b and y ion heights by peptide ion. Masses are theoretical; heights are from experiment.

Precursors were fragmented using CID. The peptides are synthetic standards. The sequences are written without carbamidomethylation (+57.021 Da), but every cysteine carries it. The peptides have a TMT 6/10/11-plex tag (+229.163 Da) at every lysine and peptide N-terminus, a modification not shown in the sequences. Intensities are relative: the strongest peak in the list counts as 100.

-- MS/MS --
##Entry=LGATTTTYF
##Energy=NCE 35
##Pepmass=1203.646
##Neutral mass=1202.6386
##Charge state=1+
#m/z, RelativeIntensity, Annotation
343.254, 5, b1
400.276, 14, b2
471.313, 28, b3
572.361, 37, b4
673.408, 43, b5
774.456, 64, b6
875.504, 100, b7
1038.567, 83, b8

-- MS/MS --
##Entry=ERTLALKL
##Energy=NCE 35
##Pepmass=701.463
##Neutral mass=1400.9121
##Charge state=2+
#m/z, RelativeIntensity, Annotation
359.213, 12, b1
400.745, 3, b5++
457.287, 4, b6++
489.360, 28, y2
515.314, 20, b2
522.361, 100, y7++
602.444, 19, y3
616.362, 7, b3
635.916, 89, b7++
673.481, 30, y4
729.446, 7, b4
786.565, 22, y5
800.483, 10, b5
887.613, 44, y6
913.567, 20, b6
1043.714, 7, y7

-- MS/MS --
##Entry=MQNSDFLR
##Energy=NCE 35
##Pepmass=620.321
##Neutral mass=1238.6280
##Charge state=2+
#m/z, RelativeIntensity, Annotation
175.119, 2, y1
361.211, 7, b1
435.271, 71, y3
489.269, 4, b2
550.298, 1, y4
603.312, 4, b3
637.330, 2, y5
690.344, 3, b4
751.373, 4, y6
805.371, 100, b5
879.432, 7, y7
952.440, 19, b6
1065.524, 13, b7

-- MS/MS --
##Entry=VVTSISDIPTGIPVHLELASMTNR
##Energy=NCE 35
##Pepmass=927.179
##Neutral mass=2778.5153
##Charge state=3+
#m/z, RelativeIntensity, Annotation
329.239, 5, b1
390.210, 2, y3
428.307, 7, b2
521.250, 3, y4
529.355, 6, b3
586.298, 19, y10++
608.282, 16, y5
616.387, 10, b4
635.832, 1, y11++
679.319, 19, y6
684.359, 55, y12++
729.471, 13, b5
740.901, 6, y13++
769.411, 6, y14++
792.403, 19, y7
816.503, 7, b6
819.935, 2, y15++
868.462, 51, y16++
873.504, 12, b15++
931.530, 45, b7
994.567, 13, b17++
1026.033, 2, y19++
1034.530, 26, y9
1044.614, 99, b8
1051.109, 11, b18++
1082.575, 2, y20++
1086.628, 11, b19++
1126.091, 2, y21++
1141.667, 1, b9
1171.589, 16, y10
1176.615, 3, y22++
1226.149, 4, y23++
1242.714, 3, b10
1270.657, 4, y11
1299.736, 9, b11
1303.209, 2, b23++
1367.710, 100, y12
1412.820, 27, b12
1480.794, 2, y13
1537.816, 2, y14
1608.941, 3, b14
1638.863, 2, y15
1735.916, 9, y16

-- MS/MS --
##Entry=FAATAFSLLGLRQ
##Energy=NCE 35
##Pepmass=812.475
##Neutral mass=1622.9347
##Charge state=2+
#m/z, RelativeIntensity, Annotation
303.178, 3, y2
350.229, 2, y6++
377.239, 44, b1
416.262, 3, y3
448.276, 41, b2
473.283, 14, y4
519.313, 44, b3
553.322, 2, y10++
586.367, 14, y5
620.361, 38, b4
624.359, 1, y12++
691.398, 39, b5
699.451, 15, y6
739.440, 100, b12++
786.483, 33, y7
838.466, 30, b6
925.498, 30, b7
933.552, 40, y8
1004.589, 43, y9
1038.582, 20, b8
1105.636, 67, y10
1151.666, 28, b9
1176.674, 59, y11
1208.688, 12, b10
1247.711, 87, y12
1321.772, 5, b11
1477.873, 1, b12

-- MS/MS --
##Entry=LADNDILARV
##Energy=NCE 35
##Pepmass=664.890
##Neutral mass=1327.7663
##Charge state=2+
#m/z, RelativeIntensity, Annotation
274.187, 2, y2
286.200, 1, y5++
343.254, 14, b1
343.713, 3, y6++
345.224, 4, y3
400.735, 1, y7++
414.291, 9, b2
458.309, 7, y4
493.767, 2, y9++
529.318, 77, b3
571.393, 97, y5
606.351, 85, b9++
643.361, 15, b4
686.420, 6, y6
758.388, 100, b5
800.462, 60, y7
871.472, 25, b6
915.489, 8, y8
984.556, 15, b7
986.527, 27, y9
1055.593, 10, b8

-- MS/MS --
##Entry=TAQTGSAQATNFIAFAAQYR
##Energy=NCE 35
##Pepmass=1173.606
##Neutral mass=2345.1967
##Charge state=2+
#m/z, RelativeIntensity, Annotation
331.218, 4, b1
338.182, 4, y2
402.255, 27, b2
466.241, 10, y3
530.314, 57, b3
537.278, 27, y4
600.812, 3, y10++
608.315, 43, y5
631.361, 41, b4
686.854, 3, y12++
688.383, 27, b5
750.883, 3, y13++
755.383, 65, y6
775.415, 54, b6
786.402, 3, y14++
826.421, 100, y7
829.918, 3, y15++
846.452, 49, b7
858.429, 1, y16++
908.952, 5, y17++
939.505, 43, y8
972.982, 9, y18++
974.510, 84, b8
1008.500, 9, y19++
1045.548, 53, b9
1086.573, 51, y9
1146.595, 42, b10
1200.616, 48, y10
1260.638, 32, b11
1301.664, 78, y11
1372.701, 77, y12
1407.707, 51, b12
1500.759, 63, y13
1520.791, 80, b13
1571.797, 57, y14
1591.828, 47, b14
1658.828, 34, y15
1715.850, 72, y16
1738.896, 37, b15
1809.933, 18, b16
1816.898, 57, y17
1880.970, 15, b17
1944.956, 23, y18

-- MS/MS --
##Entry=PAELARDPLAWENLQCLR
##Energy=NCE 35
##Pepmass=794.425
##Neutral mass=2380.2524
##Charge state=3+
#m/z, RelativeIntensity, Annotation
288.203, 2, y2
345.192, 1, y5++
398.260, 8, b2
402.213, 1, y6++
434.266, 19, b6++
448.234, 6, y3
466.735, 1, y7++
491.780, 100, b7++
527.303, 33, b3
540.306, 5, b8++
576.292, 11, y4
595.293, 7, y9++
596.848, 23, b9++
632.367, 39, b10++
640.387, 20, b4
689.376, 14, y5
700.361, 5, y11++
711.424, 30, b5
725.406, 40, b11++
757.875, 5, y12++
803.419, 31, y6
835.925, 6, y13++
846.949, 23, b13++
867.525, 5, b6
871.444, 15, y14++
903.491, 30, b14++
927.986, 44, y15++
932.462, 27, y7
967.520, 31, b15++
982.552, 11, b7
992.507, 12, y16++
1028.026, 12, y17++
1047.536, 14, b16++
1079.605, 2, b8
1104.078, 25, b17++
1118.541, 27, y8
1189.578, 18, y9
1192.689, 4, b9
1263.726, 6, b10
1302.662, 2, y10
1399.715, 67, y11
1449.805, 1, b11
1514.742, 4, y12

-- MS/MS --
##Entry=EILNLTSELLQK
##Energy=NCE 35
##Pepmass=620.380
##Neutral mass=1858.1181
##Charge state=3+
#m/z, RelativeIntensity, Annotation
309.213, 4, y3++
359.213, 2, b1
365.755, 5, y4++
376.276, 87, y1
472.297, 2, b2
473.792, 5, y6++
504.334, 100, y2
524.316, 4, y7++
580.858, 2, y8++
585.381, 5, b3
617.418, 4, y3
699.424, 4, b4
730.502, 5, y4
750.964, 2, y11++
812.508, 7, b5
913.556, 12, b6
1129.630, 12, b8
1242.714, 4, b9

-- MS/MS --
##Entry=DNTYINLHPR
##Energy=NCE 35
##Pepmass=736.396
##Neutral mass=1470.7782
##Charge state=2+
#m/z, RelativeIntensity, Annotation
272.172, 29, y2
345.197, 42, b1
375.224, 1, y6++
409.231, 16, y3
459.240, 17, b2
507.280, 1, y8++
522.315, 16, y4
560.288, 22, b3
564.301, 3, y9++
600.814, 31, b8++
636.358, 30, y5
649.341, 20, b9++
723.351, 33, b4
749.442, 25, y6
836.435, 34, b5
912.505, 36, y7
950.478, 62, b6
1013.553, 22, y8
1063.562, 100, b7
1127.596, 60, y9
1200.621, 57, b8
1297.674, 14, b9

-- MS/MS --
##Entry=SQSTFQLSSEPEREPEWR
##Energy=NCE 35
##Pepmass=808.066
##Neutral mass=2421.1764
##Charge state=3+
#m/z, RelativeIntensity, Annotation
317.202, 2, b1
361.198, 34, y2
436.722, 6, y6++
445.261, 2, b2
532.293, 2, b3
549.770, 13, y8++
587.294, 18, y4
633.341, 7, b4
657.807, 1, y10++
701.323, 1, y11++
716.336, 2, y5
757.865, 4, y12++
780.409, 6, b5
853.931, 8, b13++
895.429, 2, y14++
908.468, 10, b6
918.452, 30, b14++
945.953, 1, y15++
966.979, 2, b15++
989.469, 5, y16++
1021.552, 5, b7
1031.500, 100, b16++
1053.498, 3, y17++
1098.533, 4, y8
1108.584, 3, b8
1124.540, 7, b17++
1324.658, 8, b10
1550.754, 2, b12

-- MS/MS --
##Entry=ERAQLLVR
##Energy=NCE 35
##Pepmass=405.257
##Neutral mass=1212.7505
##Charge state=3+
#m/z, RelativeIntensity, Annotation
175.119, 30, y1
194.139, 2, y3++
250.681, 2, y4++
258.161, 14, b2++
274.187, 13, y2
293.679, 5, b3++
314.711, 2, y5++
350.229, 2, y6++
357.708, 13, b4++
359.213, 12, b1
387.271, 44, y3
414.250, 14, b5++
428.280, 12, y7++
470.793, 81, b6++
500.355, 21, y4
520.327, 100, b7++
586.351, 5, b3
628.414, 4, y5
699.451, 5, y6
827.494, 2, b5
940.578, 3, b6

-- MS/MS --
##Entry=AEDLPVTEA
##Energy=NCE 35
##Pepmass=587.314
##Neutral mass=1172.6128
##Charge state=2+
#m/z, RelativeIntensity, Annotation
219.098, 4, y2
320.145, 42, y3
516.266, 58, y5
545.277, 8, b3
658.361, 79, b4
854.482, 100, b6
955.530, 33, b7

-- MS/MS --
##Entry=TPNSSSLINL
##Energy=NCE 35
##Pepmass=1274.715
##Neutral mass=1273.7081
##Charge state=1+
#m/z, RelativeIntensity, Annotation
542.314, 4, b3
629.346, 4, b4
716.378, 9, b5
803.410, 16, b6
916.494, 36, b7
944.505, 30, y9
1029.578, 39, b8
1143.621, 100, b9